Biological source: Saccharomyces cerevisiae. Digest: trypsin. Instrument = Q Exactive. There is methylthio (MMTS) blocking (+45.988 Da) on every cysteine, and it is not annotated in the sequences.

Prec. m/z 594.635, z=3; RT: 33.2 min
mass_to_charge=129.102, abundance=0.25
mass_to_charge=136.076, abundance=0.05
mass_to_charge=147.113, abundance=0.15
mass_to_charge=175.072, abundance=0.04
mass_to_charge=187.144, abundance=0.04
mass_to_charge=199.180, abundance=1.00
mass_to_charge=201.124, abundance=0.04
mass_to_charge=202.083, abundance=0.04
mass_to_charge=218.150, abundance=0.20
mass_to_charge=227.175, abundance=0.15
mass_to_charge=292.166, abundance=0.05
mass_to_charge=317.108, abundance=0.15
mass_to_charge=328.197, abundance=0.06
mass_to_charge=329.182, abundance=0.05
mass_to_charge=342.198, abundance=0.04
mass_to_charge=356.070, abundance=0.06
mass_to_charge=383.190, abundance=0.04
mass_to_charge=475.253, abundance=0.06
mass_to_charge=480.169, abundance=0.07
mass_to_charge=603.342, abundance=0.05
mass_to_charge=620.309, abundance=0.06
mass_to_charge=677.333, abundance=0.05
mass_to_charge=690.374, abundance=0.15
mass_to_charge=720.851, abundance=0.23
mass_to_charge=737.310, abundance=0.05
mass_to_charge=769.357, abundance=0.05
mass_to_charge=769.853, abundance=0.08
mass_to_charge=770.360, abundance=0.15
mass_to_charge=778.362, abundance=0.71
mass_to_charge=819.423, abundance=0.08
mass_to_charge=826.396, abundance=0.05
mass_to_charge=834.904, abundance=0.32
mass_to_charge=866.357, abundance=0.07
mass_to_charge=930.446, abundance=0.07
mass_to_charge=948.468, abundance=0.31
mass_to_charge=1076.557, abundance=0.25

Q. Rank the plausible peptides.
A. IIDSNYKEESKEQAK [secure, 99%]

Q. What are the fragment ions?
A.
129.102: y1-H2O
136.076: immonium Y
147.113: y1
199.180: a2
201.124: y2-NH3
202.083: int SN
218.150: y2
227.175: b2
292.166: int YK
317.108: int DSN
328.197: y3-H2O
329.182: y3-NH3
342.198: b3
475.253: y4
480.169: int DSNY
603.342: y5
620.309: y10^2
677.333: y11^2
690.374: y6
720.851: y12^2
769.357: y13-H2O^2
769.853: y13-NH3^2
778.362: y13^2
819.423: y7
826.396: y14-NH3^2
834.904: y14^2
930.446: y8-H2O
948.468: y8
1076.557: y9